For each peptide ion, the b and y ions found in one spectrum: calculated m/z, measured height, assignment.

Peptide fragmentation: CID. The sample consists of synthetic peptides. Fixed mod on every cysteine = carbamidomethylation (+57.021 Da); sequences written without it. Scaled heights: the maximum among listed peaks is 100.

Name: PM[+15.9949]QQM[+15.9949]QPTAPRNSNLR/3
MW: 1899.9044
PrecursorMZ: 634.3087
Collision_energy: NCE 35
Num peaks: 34
245.095 11 b2
245.143 11 y4++
288.203 1 y2
373.154 5 b3
380.215 1 y6++
402.246 1 y3
428.741 10 y7++
464.260 9 y8++
489.278 1 y4
501.213 4 b4
514.783 2 y9++
563.310 36 y10++
603.321 2 y5
627.339 8 y11++
648.248 2 b5
649.803 1 b11++
700.857 31 y12++
706.824 1 b12++
750.340 2 b13++
759.422 2 y6
764.886 36 y13++
776.307 6 b6
807.362 2 b14++
828.915 100 y14++
856.475 1 y7
863.904 2 b15++
873.359 1 b7
902.433 12 y15++
927.512 1 y8
974.407 1 b8
1028.560 1 y9
1045.444 1 b9
1125.612 1 y10
1142.497 1 b10

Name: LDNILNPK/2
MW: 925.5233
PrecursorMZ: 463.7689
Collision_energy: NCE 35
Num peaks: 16
147.113 1 y1
229.118 31 b2
244.166 41 y2
292.692 1 y5++
343.161 24 b3
349.713 5 y6++
358.208 69 y3
407.227 1 y7++
456.245 54 b4
471.293 100 y4
569.329 31 b5
584.377 21 y5
683.372 23 b6
698.420 92 y6
780.425 1 b7
813.446 16 y7

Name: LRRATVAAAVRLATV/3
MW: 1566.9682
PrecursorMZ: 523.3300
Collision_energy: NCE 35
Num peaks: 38
213.650 11 b3++
219.134 14 y2
249.169 2 b4++
270.192 4 b2
280.182 2 y5++
290.171 9 y3
299.693 9 b5++
349.227 18 b6++
365.235 5 y7++
384.746 20 b7++
400.753 12 y8++
403.255 13 y4
420.264 19 b8++
426.294 10 b3
455.783 78 b9++
485.806 35 y10++
497.331 36 b4
505.317 100 b10++
536.330 2 y11++
559.356 15 y5
571.848 10 y12++
583.367 11 b11++
598.378 11 b5
649.899 13 y13++
658.425 33 y6
675.428 12 b13++
697.447 21 b6
725.952 32 b14++
729.462 41 y7
768.484 3 b7
800.499 36 y8
839.521 3 b8
871.536 24 y9
910.558 3 b9
970.604 6 y10
1009.627 1 b10
1071.652 2 y11
1142.689 1 y12

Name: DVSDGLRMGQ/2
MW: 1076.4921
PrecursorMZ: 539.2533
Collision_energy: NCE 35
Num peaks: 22
204.098 8 y2
215.103 26 b2
302.135 8 b3
331.176 1 y6++
335.138 31 y3
372.188 1 b7++
388.690 1 y7++
417.162 13 b4
432.206 78 y8++
466.219 6 b9++
474.183 10 b5
481.740 5 y9++
491.239 61 y4
587.267 32 b6
604.324 11 y5
661.345 32 y6
743.368 52 b7
776.372 23 y7
863.404 100 y8
874.409 22 b8
931.430 18 b9
962.472 1 y9

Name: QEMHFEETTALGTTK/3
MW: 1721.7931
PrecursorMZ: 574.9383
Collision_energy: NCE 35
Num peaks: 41
175.108 1 y3++
248.160 4 y2
258.108 4 b2
260.160 2 y5++
263.608 1 b4++
295.679 5 y6++
337.142 4 b5++
346.203 9 y7++
349.208 9 y3
389.149 6 b3
396.727 11 y8++
401.663 10 b6++
406.230 97 y4
461.248 6 y9++
466.184 12 b7++
516.708 26 b8++
519.314 100 y5
526.208 11 b4
567.232 24 b9++
590.351 98 y6
599.304 20 y11++
602.751 21 b10++
659.293 24 b11++
667.833 9 y12++
673.276 5 b5
687.803 10 b12++
691.398 73 y7
733.353 31 y13++
738.327 3 b13++
788.851 5 b14++
792.446 37 y8
797.875 5 y14++
802.319 4 b6
921.489 26 y9
931.361 6 b7
1032.409 4 b8
1050.531 7 y10
1133.457 1 b9
1197.600 2 y11
1204.494 1 b10
1374.599 1 b12

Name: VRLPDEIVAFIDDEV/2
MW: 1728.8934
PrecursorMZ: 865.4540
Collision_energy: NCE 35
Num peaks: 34
247.129 1 y2
256.177 1 b2
362.156 2 y3
369.261 3 b3
412.237 3 b7++
466.314 3 b4
477.183 5 y4
497.290 3 b9++
570.824 8 b10++
581.341 5 b5
590.267 15 y5
627.366 7 b11++
684.880 14 b12++
710.383 12 b6
737.335 39 y6
742.393 97 b13++
806.914 100 b14++
808.372 48 y7
815.920 47 y14++
823.467 26 b7
907.441 10 y8
922.536 45 b8
993.573 40 b9
1020.525 5 y9
1140.641 45 b10
1149.567 2 y10
1253.725 29 b11
1264.594 1 y11
1361.647 1 y12
1368.752 3 b12
1474.731 2 y13
1483.779 8 b13
1612.822 1 b14
1630.832 1 y14

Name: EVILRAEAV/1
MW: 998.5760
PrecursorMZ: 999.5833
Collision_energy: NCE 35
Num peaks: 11
342.202 6 b3
389.203 1 y4
455.286 3 b4
545.304 7 y5
611.388 44 b5
658.388 6 y6
682.425 17 b6
771.472 12 y7
811.467 100 b7
870.541 63 y8
882.504 57 b8

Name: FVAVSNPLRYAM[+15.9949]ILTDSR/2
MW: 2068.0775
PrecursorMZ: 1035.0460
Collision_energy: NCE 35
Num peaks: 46
318.181 1 b3
377.178 2 y3
417.250 2 b4
478.226 3 y4
492.785 1 b9++
504.282 1 b5
543.268 2 y9++
574.317 7 b10++
591.310 7 y5
609.835 4 b11++
618.325 3 b6
621.319 1 y10++
677.861 1 y11++
683.353 2 b12++
704.394 6 y6
715.377 2 b7
726.387 8 y12++
739.895 3 b13++
783.409 5 y13++
796.437 3 b14++
826.925 3 y14++
828.461 3 b8
846.961 6 b15++
851.429 3 y7
876.459 5 y15++
904.474 6 b16++
911.978 10 y16++
922.466 8 y8
961.512 8 y17++
984.562 18 b9
1085.530 9 y9
1147.626 4 b10
1218.663 8 b11
1241.631 1 y10
1354.715 1 y11
1365.698 5 b12
1451.767 2 y12
1478.782 8 b13
1565.810 1 y13
1591.866 8 b14
1652.842 1 y14
1692.914 4 b15
1751.911 1 y15
1807.941 100 b16
1822.948 2 y16
1894.973 6 b17

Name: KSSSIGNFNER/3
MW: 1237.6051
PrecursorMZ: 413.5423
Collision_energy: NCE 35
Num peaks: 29
152.087 1 b3++
152.584 1 y2++
175.119 17 y1
209.606 7 y3++
216.134 4 b2
252.145 18 b5++
280.656 19 b6++
283.140 46 y4++
303.166 6 b3
304.162 33 y2
337.677 28 b7++
340.162 52 y5++
368.672 81 y6++
390.198 44 b4
411.211 1 b8++
418.204 23 y3
425.214 5 y7++
468.233 17 b9++
468.730 17 y8++
503.282 100 b5
555.762 13 y10++
560.304 37 b6
565.273 56 y4
674.347 29 b7
679.316 13 y5
736.337 13 y6
821.415 3 b8
849.421 1 y7
936.453 1 y8